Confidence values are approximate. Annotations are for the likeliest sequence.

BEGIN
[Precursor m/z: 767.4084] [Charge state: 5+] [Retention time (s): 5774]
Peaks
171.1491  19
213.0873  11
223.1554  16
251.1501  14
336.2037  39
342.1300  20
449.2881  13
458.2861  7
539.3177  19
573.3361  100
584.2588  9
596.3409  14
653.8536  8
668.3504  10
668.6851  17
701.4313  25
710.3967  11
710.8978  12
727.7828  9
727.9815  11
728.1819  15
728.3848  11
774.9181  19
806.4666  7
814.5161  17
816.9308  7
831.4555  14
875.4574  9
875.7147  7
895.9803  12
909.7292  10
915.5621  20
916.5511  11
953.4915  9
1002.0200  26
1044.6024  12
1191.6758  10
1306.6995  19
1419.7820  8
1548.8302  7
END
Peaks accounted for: 573.34 [y5], 701.43 [y6 +K], 814.52 [y7 +L], 915.56 [y8 +T], 458.29 [y8 2+], 1044.60 [y9 +E], 1191.68 [y10 +F], 596.34 [y10 2+], 1306.70 [y11 +D], 653.85 [y11 2+], 1419.78 [y12 +I], 710.40 [y12 2+], 1548.83 [y13 +E], 774.92 [y13 2+], 831.46 [y14 2+ +I], 895.98 [y15 2+ +E], 953.49 [y16 2+ +D], 1002.02 [y17 2+ +P], 668.35 [y17 3+], 727.78 [y31 5+], 336.20 [b3 +VVH], 449.29 [b4 +I], 171.15 [a2], 213.09 [internal PS[Formyl]], 223.16 [internal HI-CO], 251.15 [internal HI], 342.13 [internal EPS[Formyl]], 584.26 [internal PDEIE], 668.69 [y17 3+ isotope], 710.90 [y12 2+ isotope], 727.98 [y31 5+ isotope], 728.18 [y31 5+ 2nd isotope], 728.38 [y31 5+ 3rd isotope]
Top hit: VVHIIQSREPS[Formyl]LKNSNPDEIEIDFETLKPSTLR (0.10); VVHIIQS[Formyl]REPSLKNSNPDEIEIDFETLKPSTLR (0.10); VVHIIQSREPSLKNS[Formyl]NPDEIEIDFETLKPSTLR (0.10)
Precursor neutral mass: 3832.006 Da

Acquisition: Sample origin: Homo sapiens. Myc-BRD4 immunoprecipitated from transfected HEK293T, SDS-PAGE band excised, in-gel trypsin digestion; nanoLC C18 (50 cm) 180 min gradient on Orbitrap Fusion Lumos, DDA with alternating HCD/ETD. Sample details: strain: HEK293T; material: Myc-BRD4 immunoprecipitate gel band; genotype: overexpression of Myc-BRD4. Digestion protease: trypsin. Note that the data were acquired on Orbitrap Fusion Lumos with HCD fragmentation.